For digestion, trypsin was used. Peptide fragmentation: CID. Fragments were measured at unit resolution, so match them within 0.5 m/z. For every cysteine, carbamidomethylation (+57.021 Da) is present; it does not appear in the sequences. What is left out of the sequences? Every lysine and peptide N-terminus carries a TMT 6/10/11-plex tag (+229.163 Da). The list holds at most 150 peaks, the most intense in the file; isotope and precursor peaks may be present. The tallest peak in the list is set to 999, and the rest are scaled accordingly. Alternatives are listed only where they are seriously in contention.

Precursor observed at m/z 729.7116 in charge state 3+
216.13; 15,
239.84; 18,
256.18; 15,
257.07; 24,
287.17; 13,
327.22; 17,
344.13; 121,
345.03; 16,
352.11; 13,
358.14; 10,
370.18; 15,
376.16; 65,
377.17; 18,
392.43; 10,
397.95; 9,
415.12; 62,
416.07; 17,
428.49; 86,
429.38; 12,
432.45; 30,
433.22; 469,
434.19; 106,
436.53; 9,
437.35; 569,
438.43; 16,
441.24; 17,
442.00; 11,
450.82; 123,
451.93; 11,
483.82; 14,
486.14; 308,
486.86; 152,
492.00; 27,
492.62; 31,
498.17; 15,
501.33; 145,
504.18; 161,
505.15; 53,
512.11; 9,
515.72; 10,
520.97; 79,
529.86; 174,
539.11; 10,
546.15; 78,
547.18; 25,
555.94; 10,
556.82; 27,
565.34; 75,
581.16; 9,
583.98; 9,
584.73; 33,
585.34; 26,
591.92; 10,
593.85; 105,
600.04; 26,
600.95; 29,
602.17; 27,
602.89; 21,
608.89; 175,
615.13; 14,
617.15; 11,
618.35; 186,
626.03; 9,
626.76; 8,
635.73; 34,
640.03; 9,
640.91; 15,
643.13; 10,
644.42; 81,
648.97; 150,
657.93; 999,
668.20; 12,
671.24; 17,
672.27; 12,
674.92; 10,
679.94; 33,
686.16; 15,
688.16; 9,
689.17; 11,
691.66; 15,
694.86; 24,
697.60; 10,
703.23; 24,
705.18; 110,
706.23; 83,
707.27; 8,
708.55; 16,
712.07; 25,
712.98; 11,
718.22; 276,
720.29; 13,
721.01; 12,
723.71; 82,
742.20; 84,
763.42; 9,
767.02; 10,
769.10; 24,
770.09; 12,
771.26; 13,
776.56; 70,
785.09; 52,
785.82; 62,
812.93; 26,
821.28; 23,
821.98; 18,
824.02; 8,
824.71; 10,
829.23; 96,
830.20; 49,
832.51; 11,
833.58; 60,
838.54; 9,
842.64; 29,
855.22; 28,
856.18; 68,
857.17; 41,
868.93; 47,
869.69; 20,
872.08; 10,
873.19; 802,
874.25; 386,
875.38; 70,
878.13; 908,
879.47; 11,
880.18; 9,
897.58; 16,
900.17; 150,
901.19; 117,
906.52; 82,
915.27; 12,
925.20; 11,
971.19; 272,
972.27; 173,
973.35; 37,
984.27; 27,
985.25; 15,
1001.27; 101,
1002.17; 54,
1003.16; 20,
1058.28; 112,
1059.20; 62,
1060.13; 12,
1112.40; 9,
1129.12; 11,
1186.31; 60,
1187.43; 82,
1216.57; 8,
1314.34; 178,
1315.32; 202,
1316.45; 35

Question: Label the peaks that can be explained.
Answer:
657.93  b10^2+
878.13  b15^2+
873.19  y7
437.35  y7^2+
433.22  y2
874.25  y7 13C
486.14  y3-18 or b7^2+
971.19  b7
618.35  y4
1314.34  b10
608.89  y10^2+
529.86  b8^2+
972.27  b7 13C
504.18  y3
900.17  b6
501.33  y8^2+
344.13  b1
1058.28  b8
705.18  y5
434.19  y2 13C
593.85  b9^2+
1001.27  y8
829.23  b5
742.20  b12^2+
723.71  p-18^3+
906.52  b16^2+
644.42  y11^2+
546.15  b3
565.34  y9^2+
376.16  y1
1059.20  b8 13C
1186.31  b9
1002.17  y8 13C
505.15  y3 13C
830.20  b5 13C
679.94  y12^2+
855.22  y7-18
547.18  b3 13C
821.28  y14^2+
377.17  y1 13C

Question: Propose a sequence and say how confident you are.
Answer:
1) NSDPWAASQQPASNAGK [99%]

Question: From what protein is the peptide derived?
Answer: Epsin-2 (Epn2, Q8CHU3), residues 368 to 384.

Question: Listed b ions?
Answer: b1, b3, b5, b6, b7, b8, b9, b10, b12, b15 and b16.

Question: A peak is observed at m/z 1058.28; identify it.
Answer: The ion b8 gives the peak at m/z 1058.28; it corresponds to the first 8 residues (NSDPWAAS), charge 1+.